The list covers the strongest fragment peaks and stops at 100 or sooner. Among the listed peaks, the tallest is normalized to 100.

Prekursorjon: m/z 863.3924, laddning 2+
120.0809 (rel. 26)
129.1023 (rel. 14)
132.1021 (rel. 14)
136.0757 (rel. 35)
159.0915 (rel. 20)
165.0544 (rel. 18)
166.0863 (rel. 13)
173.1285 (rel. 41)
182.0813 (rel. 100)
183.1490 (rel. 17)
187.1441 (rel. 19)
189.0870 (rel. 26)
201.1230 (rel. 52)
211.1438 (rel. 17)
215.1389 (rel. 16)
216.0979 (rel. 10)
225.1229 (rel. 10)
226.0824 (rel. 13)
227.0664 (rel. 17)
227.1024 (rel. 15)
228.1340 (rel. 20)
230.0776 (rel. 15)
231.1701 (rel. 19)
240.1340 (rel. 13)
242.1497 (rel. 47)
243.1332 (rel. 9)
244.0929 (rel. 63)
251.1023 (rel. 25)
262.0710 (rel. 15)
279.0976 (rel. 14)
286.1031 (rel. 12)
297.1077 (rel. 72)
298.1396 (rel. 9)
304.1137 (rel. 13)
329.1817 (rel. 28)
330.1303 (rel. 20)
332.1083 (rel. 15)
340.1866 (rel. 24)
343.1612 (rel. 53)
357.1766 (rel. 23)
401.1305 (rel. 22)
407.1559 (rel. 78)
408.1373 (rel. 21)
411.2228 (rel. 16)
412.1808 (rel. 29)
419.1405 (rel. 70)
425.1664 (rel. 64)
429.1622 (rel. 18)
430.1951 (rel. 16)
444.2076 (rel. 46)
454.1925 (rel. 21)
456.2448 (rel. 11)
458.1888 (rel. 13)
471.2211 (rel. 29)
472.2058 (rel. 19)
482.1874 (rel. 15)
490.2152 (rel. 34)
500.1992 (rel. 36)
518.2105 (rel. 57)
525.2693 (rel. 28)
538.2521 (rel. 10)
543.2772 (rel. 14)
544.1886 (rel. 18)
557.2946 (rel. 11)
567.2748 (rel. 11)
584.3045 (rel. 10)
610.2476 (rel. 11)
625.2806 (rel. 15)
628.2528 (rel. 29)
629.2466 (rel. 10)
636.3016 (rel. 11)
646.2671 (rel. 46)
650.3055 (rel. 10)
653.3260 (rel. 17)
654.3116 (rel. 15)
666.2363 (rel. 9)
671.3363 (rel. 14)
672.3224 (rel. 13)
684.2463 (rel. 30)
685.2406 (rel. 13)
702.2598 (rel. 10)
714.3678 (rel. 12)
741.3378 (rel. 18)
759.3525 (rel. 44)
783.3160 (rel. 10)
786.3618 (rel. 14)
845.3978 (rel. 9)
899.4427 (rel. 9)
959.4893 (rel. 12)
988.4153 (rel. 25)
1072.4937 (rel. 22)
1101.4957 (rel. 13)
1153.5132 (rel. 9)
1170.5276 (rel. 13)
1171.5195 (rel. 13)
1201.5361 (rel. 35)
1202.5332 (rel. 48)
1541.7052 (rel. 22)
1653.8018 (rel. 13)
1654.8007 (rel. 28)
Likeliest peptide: STDDVQINDISLQDY, confident
Chemical formula: C72H112N18O31; Calculated mass: 1724.7741 Da; Matched intensity: 49%; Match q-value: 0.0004; Protein: Small ribosomal subunit protein uS7 (RPS5, P46782); Location: 24-38; Taxon: Homo sapiens; Stretches of unproven order: S1-T2, N8-D9
What each peak is:
* 136.0757 = Y immonium
* 182.0813 = y1+
* 189.0870 = b2+
* 279.0976 = y2-H2O+
* 286.1031 = b3-H2O+
* 297.1077 = y2+
* 304.1137 = b3+
* 329.1817 = int. SLQ
* 330.1303 = int. DDV
* 332.1083 = int. TDD
* 343.1612 = int. DVQ
* 357.1766 = int. LQD
* 401.1305 = b4-H2O+
* 407.1559 = y3-H2O+
* 408.1373 = y3-NH3+
* 419.1405 = b4+
* 425.1664 = y3+
* 430.1951 = int. NDIS
* 444.2076 = int. SLQD
* 456.2448 = int. DVQI
* 458.1888 = int. DDVQ
* 471.2211 = int. QIND
* 490.2152 = a5+
* 500.1992 = b5-H2O+
* 518.2105 = b5+
* 538.2521 = y4+
* 625.2806 = y5+
* 628.2528 = b6-H2O+
* 629.2466 = b6-NH3+
* 646.2671 = b6+
* 741.3378 = b7-H2O+
* 759.3525 = b7+
* 988.4153 = b9+
* 1101.4957 = b10+
* 1170.5276 = b11-H2O+
* 1171.5195 = b11-NH3+

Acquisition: The sample is from Homo sapiens. Conditions of this sample: strain: HEK 293T; extract: chymotrypsin digest. Digestion enzyme: chymotrypsin. Instrument: Q Exactive, HCD.